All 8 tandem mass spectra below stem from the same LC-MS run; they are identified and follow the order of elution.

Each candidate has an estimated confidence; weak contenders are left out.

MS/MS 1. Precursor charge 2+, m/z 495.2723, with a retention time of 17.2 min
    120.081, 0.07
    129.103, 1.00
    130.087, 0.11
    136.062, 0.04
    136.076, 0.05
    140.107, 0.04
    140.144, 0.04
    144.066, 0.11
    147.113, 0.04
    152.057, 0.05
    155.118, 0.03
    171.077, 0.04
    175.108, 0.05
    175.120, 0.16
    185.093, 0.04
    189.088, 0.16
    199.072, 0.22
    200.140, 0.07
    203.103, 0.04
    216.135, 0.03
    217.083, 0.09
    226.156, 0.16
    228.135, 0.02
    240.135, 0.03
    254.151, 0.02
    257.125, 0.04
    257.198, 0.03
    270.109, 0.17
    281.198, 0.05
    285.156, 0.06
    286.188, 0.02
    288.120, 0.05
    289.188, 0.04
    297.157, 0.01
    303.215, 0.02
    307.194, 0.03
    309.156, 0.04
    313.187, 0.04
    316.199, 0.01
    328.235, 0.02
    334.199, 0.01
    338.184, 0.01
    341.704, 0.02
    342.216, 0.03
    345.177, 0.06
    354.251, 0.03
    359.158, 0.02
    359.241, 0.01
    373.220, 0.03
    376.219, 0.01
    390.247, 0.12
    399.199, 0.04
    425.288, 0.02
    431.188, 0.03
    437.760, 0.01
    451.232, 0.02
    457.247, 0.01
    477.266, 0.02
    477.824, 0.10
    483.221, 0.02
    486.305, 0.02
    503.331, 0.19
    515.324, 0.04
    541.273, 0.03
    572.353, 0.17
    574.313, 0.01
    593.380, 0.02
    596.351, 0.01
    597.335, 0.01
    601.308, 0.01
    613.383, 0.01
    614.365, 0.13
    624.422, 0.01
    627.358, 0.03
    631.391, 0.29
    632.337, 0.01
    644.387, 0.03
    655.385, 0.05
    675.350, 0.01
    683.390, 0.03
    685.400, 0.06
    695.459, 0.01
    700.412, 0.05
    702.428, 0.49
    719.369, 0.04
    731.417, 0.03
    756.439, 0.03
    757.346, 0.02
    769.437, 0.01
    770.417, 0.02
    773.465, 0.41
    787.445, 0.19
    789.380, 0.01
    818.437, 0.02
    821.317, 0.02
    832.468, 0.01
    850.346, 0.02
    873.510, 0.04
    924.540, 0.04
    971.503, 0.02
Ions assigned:
175.12,y1 +R
303.22,y2 +K
390.25,y3 +S
503.33,y4 +I
631.39,y5 +Q
316.20,y5++
702.43,y6 +A
773.47,y7 +A
437.76,y8++ +T
217.08,b2 +DT
288.12,b3 +A
359.16,b4 +A
286.19,y2-NH3
373.22,y3-NH3
486.31,y4-NH3
613.38,y5-H2O
614.37,y5-NH3
307.19,y5-H2O++
685.40,y6-NH3
756.44,y7-NH3
199.07,b2-H2O
270.11,b3-H2O
189.09,a2
216.14,int. SK
313.19,int. AQI
Sequences that fit: {"DTAAQISKR": "very high, 99%"}

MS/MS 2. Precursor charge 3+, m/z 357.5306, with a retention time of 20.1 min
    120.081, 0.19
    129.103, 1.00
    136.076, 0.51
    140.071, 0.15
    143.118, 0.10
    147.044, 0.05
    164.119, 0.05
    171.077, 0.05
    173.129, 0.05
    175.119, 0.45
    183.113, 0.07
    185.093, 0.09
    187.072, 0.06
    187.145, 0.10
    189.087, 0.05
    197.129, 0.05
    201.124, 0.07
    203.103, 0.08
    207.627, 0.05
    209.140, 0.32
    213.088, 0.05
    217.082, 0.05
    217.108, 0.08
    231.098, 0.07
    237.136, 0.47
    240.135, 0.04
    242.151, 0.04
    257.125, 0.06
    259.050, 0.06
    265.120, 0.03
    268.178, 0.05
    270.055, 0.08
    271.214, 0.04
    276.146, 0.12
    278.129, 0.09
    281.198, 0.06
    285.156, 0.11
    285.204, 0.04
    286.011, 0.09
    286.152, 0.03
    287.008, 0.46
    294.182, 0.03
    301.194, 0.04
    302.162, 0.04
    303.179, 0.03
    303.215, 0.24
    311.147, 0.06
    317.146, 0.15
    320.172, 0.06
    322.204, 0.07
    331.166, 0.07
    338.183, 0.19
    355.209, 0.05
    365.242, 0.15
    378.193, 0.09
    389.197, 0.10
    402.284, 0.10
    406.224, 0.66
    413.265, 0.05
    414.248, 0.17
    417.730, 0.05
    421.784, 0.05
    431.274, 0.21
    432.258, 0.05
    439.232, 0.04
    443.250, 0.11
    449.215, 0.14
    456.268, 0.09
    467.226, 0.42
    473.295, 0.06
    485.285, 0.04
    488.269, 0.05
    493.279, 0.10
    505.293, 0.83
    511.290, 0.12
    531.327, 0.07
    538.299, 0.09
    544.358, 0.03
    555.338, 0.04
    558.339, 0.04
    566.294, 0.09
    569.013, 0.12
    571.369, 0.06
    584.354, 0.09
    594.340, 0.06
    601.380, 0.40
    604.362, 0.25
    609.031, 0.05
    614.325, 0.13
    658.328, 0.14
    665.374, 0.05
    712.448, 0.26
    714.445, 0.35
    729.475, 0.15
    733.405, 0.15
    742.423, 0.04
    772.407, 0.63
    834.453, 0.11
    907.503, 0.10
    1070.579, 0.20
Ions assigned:
278.13,y2 +RC
406.22,y3 +K
505.29,y4 +V
604.36,y5 +V
733.41,y6 +E
834.45,y7 +T
417.73,y7++
237.14,b2 +HV
338.18,b3 +T
467.23,b4 +E
566.29,b5 +V
389.20,y3-NH3
488.27,y4-NH3
320.17,b3-H2O
449.22,b4-H2O
209.14,a2
439.23,a4
538.30,a5
1070.58,prec
Sequences that fit: {"HVTEVVKRC": "very high, 99%"}

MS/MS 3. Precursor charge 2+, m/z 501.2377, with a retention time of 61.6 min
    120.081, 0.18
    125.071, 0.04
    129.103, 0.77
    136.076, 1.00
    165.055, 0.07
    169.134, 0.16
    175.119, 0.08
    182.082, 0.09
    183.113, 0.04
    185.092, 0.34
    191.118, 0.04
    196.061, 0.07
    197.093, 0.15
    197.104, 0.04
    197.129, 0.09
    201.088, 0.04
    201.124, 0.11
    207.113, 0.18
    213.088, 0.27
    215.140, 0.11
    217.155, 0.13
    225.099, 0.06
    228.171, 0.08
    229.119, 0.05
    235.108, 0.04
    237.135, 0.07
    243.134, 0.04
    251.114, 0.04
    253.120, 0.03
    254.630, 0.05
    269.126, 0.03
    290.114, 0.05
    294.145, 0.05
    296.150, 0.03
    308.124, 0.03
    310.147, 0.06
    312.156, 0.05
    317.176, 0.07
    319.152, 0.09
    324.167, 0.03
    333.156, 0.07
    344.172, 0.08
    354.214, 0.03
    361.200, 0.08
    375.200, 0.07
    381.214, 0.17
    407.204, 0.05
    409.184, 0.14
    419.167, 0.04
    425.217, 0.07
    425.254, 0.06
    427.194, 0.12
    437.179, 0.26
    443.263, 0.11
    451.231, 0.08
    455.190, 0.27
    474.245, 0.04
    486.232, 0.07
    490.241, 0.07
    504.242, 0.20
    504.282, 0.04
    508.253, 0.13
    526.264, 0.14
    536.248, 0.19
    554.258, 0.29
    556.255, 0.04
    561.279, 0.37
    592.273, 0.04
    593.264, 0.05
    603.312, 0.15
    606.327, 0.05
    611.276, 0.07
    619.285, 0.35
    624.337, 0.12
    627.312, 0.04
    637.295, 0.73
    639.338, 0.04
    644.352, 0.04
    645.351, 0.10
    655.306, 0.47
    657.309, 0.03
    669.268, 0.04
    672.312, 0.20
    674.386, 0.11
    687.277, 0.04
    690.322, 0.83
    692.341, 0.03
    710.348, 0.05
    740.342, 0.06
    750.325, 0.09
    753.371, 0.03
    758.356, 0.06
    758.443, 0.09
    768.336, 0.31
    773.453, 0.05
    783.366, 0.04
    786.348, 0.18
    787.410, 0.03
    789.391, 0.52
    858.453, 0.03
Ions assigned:
361.20,y2 +RW
490.24,y3 +E
561.28,y4 +A
690.32,y5 +E
789.39,y6 +V
213.09,b2 +DP
312.16,b3 +V
344.17,y2-NH3
672.31,y5-H2O
294.15,b3-H2O
185.09,a2
486.23,int. EAER
Sequences that fit: {"DPVEAERW": "very high, 99%"}

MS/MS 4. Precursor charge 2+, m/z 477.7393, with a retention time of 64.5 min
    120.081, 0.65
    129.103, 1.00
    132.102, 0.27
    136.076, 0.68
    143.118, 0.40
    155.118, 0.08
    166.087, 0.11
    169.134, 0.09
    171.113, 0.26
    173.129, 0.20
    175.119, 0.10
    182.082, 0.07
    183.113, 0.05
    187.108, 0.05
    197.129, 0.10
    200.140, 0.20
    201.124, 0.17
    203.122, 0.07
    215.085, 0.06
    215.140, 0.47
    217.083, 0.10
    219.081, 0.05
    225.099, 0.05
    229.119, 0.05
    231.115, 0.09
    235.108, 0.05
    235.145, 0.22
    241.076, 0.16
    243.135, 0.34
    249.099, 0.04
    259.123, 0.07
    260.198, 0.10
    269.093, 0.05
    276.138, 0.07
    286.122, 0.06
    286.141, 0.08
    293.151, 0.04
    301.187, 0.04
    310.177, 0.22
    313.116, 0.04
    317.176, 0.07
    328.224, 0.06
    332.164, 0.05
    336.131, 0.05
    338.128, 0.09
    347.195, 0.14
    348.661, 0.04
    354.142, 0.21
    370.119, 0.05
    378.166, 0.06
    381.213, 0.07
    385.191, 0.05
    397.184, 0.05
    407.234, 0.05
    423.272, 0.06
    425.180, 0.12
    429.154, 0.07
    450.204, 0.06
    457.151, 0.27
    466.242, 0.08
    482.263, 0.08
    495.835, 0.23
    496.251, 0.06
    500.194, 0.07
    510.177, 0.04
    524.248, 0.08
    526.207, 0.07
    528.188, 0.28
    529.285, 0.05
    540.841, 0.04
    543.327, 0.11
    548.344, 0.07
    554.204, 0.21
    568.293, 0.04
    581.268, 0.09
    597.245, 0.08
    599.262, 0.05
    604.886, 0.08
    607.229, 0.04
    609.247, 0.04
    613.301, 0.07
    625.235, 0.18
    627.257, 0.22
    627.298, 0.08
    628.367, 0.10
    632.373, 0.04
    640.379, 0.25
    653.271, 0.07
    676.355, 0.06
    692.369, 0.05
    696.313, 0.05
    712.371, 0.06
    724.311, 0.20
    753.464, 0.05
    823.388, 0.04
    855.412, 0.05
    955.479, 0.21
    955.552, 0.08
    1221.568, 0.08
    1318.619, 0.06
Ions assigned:
132.10,y1 +L
328.22,y3 +PV
568.29,y5 +HC
855.41,y8 +ASE
171.11,b2 +VA
524.25,b5 +SEH
627.26,b6 +C
724.31,b7 +P
609.25,b6-H2O
143.12,a2
496.25,a5
599.26,a6
696.31,a7
Sequences that fit: {"VASEHCPVL": "high, 90%"}

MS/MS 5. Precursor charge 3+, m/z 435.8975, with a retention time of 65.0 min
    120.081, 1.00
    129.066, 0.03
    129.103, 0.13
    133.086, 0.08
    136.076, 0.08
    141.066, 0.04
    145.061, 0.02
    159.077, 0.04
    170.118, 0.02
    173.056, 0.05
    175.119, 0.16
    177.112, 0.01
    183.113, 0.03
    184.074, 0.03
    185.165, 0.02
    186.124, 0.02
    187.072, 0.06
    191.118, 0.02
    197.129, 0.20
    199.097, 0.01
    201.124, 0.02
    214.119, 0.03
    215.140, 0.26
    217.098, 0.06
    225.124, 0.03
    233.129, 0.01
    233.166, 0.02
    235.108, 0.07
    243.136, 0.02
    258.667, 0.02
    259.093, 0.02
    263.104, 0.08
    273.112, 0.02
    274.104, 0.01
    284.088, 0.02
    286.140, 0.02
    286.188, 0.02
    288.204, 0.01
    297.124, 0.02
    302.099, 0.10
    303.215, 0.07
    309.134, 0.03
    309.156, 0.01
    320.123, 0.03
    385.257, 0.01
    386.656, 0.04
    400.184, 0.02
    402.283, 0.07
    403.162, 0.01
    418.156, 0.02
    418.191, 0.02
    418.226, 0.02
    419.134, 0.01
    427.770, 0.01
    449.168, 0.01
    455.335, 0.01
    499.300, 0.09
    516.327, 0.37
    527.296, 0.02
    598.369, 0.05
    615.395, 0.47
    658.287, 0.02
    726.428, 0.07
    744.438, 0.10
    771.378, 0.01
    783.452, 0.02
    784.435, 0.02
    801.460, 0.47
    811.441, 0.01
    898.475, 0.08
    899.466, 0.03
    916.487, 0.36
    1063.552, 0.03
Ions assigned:
175.12,y1 +R
303.22,y2 +K
402.28,y3 +V
516.33,y4 +N
258.67,y4++
615.40,y5 +V
744.44,y6 +E
801.46,y7 +G
916.49,y8 +D
1063.55,y9 +F
243.14,b2 +EL
286.19,y2-NH3
385.26,y3-NH3
499.30,y4-NH3
598.37,y5-NH3
726.43,y6-H2O
783.45,y7-H2O
784.44,y7-NH3
898.48,y8-H2O
899.47,y8-NH3
225.12,b2-H2O
215.14,a2
145.06,int. DG-CO
159.08,int. GE-CO
173.06,int. DG
186.12,int. VN-CO
187.07,int. GE
214.12,int. VN
235.11,int. FD-CO
263.10,int. FD
284.09,int. DGE-H2O
286.14,int. GEV
302.10,int. DGE
320.12,int. FDG
400.18,int. GEVN
449.17,int. FDGE
120.08,immonium F
Sequences that fit: {"ELFDGEVNVKR": "very high, 99%"}

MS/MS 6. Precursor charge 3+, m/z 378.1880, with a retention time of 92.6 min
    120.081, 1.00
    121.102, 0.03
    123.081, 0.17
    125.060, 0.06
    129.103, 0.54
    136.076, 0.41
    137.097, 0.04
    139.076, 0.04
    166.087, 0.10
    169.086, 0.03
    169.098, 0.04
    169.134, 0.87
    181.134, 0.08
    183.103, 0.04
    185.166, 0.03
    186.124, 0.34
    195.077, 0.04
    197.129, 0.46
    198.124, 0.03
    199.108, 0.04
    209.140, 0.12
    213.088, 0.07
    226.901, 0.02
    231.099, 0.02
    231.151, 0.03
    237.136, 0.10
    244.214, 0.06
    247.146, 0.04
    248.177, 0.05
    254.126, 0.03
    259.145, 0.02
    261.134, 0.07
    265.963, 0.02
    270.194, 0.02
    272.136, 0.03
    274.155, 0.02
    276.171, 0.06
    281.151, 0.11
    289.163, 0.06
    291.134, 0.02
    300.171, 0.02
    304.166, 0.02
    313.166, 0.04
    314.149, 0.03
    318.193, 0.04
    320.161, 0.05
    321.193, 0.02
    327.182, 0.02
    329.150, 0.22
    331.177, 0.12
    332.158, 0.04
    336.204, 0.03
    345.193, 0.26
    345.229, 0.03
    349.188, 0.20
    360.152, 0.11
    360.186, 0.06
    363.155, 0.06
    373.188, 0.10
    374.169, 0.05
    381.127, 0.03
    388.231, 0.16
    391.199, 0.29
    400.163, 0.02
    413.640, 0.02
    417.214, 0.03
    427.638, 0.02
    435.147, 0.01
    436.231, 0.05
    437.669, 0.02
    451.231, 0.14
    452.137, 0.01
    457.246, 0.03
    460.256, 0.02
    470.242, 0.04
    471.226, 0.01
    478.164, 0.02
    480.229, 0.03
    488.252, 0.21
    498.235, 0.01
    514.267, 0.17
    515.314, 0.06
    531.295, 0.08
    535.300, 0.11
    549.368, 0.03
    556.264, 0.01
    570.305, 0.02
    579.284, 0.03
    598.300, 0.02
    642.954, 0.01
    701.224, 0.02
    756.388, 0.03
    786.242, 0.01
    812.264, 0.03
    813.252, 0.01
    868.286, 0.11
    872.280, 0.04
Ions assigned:
166.09,y1 +F
329.15,y2 +Y
457.25,y3 +K
514.27,y4 +G
276.17,b2 +KF
391.20,b3 +D
488.25,b4 +P
259.15,b2-NH3
373.19,b3-H2O
374.17,b3-NH3
470.24,b4-H2O
471.23,b4-NH3
248.18,a2
460.26,a4
349.19,int. GKY
480.23,int. MGKY
120.08,immonium F
136.08,immonium Y
Sequences that fit: {"KFDPMGKYF": "very high, 99%"}

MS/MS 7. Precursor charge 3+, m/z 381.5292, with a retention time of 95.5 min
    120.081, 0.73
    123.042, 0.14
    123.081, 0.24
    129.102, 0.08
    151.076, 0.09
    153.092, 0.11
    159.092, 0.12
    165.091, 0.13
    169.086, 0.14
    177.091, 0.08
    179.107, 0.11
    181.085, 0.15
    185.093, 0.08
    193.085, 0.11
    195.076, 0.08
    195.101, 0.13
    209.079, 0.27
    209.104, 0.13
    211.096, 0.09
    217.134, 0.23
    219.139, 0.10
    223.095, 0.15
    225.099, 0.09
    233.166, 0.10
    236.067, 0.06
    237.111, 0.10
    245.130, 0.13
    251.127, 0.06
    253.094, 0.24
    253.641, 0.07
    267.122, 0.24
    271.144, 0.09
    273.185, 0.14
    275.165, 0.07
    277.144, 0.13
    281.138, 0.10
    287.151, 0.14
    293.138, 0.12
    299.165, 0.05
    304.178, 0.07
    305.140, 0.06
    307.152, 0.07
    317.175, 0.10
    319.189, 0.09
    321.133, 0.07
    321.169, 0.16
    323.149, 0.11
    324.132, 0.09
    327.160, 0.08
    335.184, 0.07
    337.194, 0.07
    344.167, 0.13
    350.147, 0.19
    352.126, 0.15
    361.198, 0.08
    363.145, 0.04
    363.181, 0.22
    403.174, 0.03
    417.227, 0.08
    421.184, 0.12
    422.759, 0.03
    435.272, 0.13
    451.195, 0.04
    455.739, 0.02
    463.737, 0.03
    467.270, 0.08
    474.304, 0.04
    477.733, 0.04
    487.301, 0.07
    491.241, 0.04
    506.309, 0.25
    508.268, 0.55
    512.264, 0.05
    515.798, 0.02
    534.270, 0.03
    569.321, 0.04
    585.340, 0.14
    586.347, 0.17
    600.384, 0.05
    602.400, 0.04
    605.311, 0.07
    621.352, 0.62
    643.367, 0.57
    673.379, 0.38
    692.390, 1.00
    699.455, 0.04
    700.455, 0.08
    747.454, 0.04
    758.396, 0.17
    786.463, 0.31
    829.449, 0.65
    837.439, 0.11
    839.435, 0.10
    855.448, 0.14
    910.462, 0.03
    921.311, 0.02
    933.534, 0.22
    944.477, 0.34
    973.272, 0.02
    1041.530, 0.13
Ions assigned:
361.20,y2 +RW
508.27,y3 +F
621.35,y4 +I
692.39,y5 +A
829.45,y6 +H
944.48,y7 +D
1041.53,y8 +P
451.20,b4
491.24,y3-NH3
463.74,y7-H2O++
512.26,y8-H2O++
324.13,int. DHA
350.15,int. PDH
421.18,int. PDHA
534.27,int. PDHAI
120.08,immonium F
159.09,immonium W
Sequences that fit: {"TPDHAIFRW": "very high, 99%"}

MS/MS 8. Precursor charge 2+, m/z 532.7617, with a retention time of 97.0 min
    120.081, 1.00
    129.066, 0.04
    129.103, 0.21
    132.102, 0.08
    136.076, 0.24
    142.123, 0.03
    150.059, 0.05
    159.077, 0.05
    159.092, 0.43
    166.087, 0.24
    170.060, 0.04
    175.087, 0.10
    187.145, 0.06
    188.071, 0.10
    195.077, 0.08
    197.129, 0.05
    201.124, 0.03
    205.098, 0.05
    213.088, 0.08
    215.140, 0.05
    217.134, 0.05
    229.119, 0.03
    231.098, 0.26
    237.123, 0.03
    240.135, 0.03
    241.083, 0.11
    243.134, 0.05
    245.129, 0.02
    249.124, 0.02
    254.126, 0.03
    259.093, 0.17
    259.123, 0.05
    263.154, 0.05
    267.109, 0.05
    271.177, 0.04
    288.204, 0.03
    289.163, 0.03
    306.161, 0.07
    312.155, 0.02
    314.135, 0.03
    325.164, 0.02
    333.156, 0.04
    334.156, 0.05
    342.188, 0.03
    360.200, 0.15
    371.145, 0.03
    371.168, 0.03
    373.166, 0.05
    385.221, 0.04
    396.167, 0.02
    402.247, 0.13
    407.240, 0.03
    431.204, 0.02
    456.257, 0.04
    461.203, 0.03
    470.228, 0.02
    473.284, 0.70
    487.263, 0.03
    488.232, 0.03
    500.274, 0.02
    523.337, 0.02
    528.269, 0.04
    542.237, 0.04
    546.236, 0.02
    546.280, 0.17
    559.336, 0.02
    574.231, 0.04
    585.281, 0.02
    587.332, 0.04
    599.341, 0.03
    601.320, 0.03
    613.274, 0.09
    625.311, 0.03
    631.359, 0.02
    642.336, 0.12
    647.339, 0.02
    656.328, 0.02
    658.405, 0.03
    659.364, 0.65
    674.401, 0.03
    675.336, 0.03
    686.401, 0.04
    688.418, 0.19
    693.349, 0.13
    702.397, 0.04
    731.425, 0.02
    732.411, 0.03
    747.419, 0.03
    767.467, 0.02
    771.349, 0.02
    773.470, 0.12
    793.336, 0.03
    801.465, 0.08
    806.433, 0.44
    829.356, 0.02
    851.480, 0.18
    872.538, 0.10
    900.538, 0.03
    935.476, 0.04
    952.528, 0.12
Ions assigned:
132.10,y1 +L
288.20,y2 +R
402.25,y3 +N
473.28,y4 +A
659.36,y5 +W
806.43,y6 +F
935.48,y7 +E
259.09,b2 +EE
271.18,y2-NH3
385.22,y3-NH3
456.26,y4-NH3
642.34,y5-NH3
241.08,b2-H2O
574.23,b4-H2O
231.10,a2
306.16,int. FW-CO
334.16,int. FW
342.19,int. ANR
528.27,int. WANR
120.08,immonium F
159.09,immonium W
Sequences that fit: {"EEFWANRL": "very high, 99%"}

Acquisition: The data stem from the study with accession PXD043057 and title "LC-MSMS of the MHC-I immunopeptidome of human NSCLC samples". The biological material was derived from Homo sapiens. Sample details: material: lung tumor tissue; clinical group: non-small cell lung carcinoma; extract: MHC class I immunoprecipitation (W6/32), eluted peptides. Prep note: protease digestion skipped. Instrument used: orbitrap.